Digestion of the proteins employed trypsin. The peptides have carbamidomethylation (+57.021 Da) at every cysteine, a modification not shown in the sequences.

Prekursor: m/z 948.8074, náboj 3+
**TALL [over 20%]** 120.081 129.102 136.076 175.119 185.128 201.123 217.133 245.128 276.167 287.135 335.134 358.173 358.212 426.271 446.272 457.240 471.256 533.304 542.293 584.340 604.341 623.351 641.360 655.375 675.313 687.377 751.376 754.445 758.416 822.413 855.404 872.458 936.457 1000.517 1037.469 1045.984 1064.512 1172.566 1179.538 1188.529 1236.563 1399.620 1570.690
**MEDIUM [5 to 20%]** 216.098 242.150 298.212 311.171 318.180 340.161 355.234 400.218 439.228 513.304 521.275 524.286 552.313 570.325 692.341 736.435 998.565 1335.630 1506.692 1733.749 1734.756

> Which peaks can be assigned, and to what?
120.081 imm. F | 136.076 imm. Y | 175.119 y(1) | 185.128 b(2) | 201.123 internal IS | 216.098 internal SQ | 217.133 internal PF-CO | 242.150 internal AAV | 245.128 internal PF | 276.167 y(2) | 287.135 internal SQA | 298.212 b(3) | 335.134 internal YGN | 358.173 internal SQAA | 358.212 internal PFI | 400.218 internal AISQ | 446.272 y(4) | 513.304 b(5) | 521.275 internal PFIY | 533.304 y(5) | 584.340 b(6) | 604.341 y(6) | 655.375 b(7) | 687.377 y(7)-CH4SO | 692.341 internal PFIYGN | 736.435 b(8)-H2O | 751.376 y(7) | 754.445 b(8) | 758.416 y(8)-CH4SO | 822.413 y(8) | 872.458 y(9)-CH4SO | 936.457 y(9) | 998.565 b(10) | 1000.517 y(10)-CH4SO | 1037.469 y(19)-NH3(2+) | 1045.984 y(19)(2+) | 1064.512 y(10) | 1172.566 y(12)-CH4SO | 1179.538 y(11) | 1236.563 y(12) | 1335.630 y(13)-CH4SO | 1399.620 y(13) | 1506.692 y(15)-CH4SO | 1570.690 y(15) | 1733.749 y(16) | 1734.756 y(16) iso1

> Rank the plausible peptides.
LAISQAAVPFIYGNYGDQNAM(+15.99)ASGITR
How sure: 99%
Also possible: none close

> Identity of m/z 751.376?
mz=751.376; ion=y(7); description=the last 7 residues (MASGITR), charge 1+

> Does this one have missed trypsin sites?
None present.